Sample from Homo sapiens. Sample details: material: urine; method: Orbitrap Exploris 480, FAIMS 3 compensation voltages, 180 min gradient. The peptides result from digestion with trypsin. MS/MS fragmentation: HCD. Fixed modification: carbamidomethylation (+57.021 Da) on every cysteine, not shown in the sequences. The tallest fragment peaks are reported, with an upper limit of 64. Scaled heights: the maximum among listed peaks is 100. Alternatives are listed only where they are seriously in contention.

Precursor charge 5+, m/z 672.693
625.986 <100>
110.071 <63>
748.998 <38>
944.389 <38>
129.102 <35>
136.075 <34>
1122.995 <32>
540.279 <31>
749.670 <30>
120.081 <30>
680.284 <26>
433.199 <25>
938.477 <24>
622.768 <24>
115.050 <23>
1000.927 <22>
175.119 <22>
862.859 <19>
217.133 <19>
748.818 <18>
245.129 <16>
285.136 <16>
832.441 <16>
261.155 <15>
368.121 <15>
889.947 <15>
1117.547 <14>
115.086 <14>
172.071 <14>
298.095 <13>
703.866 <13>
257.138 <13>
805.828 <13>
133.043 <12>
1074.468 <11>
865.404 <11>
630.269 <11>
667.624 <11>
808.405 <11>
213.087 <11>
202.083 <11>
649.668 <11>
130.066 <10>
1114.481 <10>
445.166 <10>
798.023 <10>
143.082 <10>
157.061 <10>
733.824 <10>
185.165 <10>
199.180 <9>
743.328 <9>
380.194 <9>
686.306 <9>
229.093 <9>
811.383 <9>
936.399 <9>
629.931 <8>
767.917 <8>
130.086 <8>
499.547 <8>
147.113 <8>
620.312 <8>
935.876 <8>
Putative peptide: GGNSNGALCHFPFLYNNHN[Deamidated]YTDCTSEGRR - 0.95
Modifications: deamidation on N19
Calculated monoisotopic mass: 3358.4269 Da
Matched intensity: 56%
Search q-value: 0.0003
Source protein: Fibronectin (FN1, P02751)
Protein positions: 412-440
Protein's organism: Homo sapiens
Annotated peaks:
* 110.071 = immonium H
* 115.050 = b_2
* 120.081 = immonium F
* 130.086 = y_3+++
* 133.043 = immonium C(cam)
* 136.075 = immonium Y
* 172.071 = int GN
* 175.119 = y_1
* 202.083 = int NS
* 217.133 = int FP-CO
* 229.093 = b_3
* 245.129 = int FP
* 257.138 = int HF-CO
* 285.136 = int HF
* 298.095 = int CH
* 433.199 = y_7++
* 445.166 = int CHF
* 499.547 = y_12+++
* 622.768 = y_10++
* 629.931 = y_15+++
* 630.269 = y_15+++ M+1
* 667.624 = b_18+++
* 680.284 = y_11++
* 748.818 = y_12++
* 748.998 = y_18+++
* 798.023 = y_19+++
* 805.828 = y_13++
* 862.859 = y_14++
* 865.404 = y_7
* 935.876 = y_15-NH3++
* 944.389 = y_15++
* 1074.468 = y_17++
* 1114.481 = y_18-NH3++
* 1122.995 = y_18++